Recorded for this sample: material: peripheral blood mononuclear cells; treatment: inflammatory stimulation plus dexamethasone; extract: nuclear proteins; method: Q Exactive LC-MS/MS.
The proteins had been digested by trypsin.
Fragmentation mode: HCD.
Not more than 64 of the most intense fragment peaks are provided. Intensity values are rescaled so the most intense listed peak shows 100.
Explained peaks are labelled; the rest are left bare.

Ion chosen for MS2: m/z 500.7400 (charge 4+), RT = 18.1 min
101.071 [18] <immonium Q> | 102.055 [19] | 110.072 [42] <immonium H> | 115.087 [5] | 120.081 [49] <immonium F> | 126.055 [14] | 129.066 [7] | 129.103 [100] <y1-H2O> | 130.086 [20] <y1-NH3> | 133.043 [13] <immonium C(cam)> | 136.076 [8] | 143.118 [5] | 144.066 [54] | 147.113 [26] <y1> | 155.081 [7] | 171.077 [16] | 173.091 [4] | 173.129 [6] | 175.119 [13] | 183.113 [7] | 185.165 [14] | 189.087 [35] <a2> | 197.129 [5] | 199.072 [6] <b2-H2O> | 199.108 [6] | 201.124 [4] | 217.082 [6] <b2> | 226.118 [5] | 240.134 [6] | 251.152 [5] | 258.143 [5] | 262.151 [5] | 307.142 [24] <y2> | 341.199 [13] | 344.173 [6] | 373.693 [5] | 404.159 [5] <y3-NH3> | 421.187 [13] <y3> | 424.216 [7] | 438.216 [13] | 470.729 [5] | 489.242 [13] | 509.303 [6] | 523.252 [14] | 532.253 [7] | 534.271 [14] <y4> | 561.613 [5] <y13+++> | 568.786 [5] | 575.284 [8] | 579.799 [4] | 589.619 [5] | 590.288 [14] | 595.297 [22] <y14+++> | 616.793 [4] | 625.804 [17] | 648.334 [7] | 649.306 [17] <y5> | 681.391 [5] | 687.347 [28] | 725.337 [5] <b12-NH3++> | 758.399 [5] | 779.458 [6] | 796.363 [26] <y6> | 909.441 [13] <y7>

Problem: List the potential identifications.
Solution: DTTSQHRQHLFDLNC[Carbamidomethyl]K
Match confidence: confident